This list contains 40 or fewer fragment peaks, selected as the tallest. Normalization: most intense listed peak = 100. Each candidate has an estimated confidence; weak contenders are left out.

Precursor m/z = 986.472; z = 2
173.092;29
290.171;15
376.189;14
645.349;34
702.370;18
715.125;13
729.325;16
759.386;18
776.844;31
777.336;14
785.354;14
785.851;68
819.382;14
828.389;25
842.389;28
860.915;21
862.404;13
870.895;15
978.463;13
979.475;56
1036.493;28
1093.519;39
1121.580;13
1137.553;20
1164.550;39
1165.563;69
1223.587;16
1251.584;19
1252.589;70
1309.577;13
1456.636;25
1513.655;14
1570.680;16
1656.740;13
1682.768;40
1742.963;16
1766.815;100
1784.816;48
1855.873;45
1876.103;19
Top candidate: NFRGGLGGGYGGASGM(ox)GGITAV
Confidence: highly likely
Molecular formula: C83H130N26O28S
Calculated monoisotopic mass: 1970.9269 Da
Intensity explained: 45%
From protein: Keratin, type II cytoskeletal 8 (KRT8, P05787)
Residues: 45-66
Order not fixed by the main ion series: N1-L6, G9-Y10, G15-G18, T20-V22
Fragment matches: 173.092 internal-TA, 290.171 y3, 645.349 b6, 702.370 b7, 759.386 b8, 776.844 b18-NH3++, 785.354 b18++, 979.475 b10, 1036.493 b11, 1093.519 b12, 1164.550 b13, 1223.587 a14, 1251.584 b14, 1309.577 y16-H2O, 1682.768 b19, 1766.815 b20-NH3

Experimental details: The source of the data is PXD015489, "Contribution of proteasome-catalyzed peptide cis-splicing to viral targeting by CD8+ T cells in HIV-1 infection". Material from Homo sapiens was analysed. Sample details: strain: C8166; material: T cell line cells; treatment: HIV-1 IIIB infection; extract: HLA class I-bound peptides (W6/32 immunoprecipitation). Undigested sample; no protease applied. MS used: Orbitrap Fusion Lumos.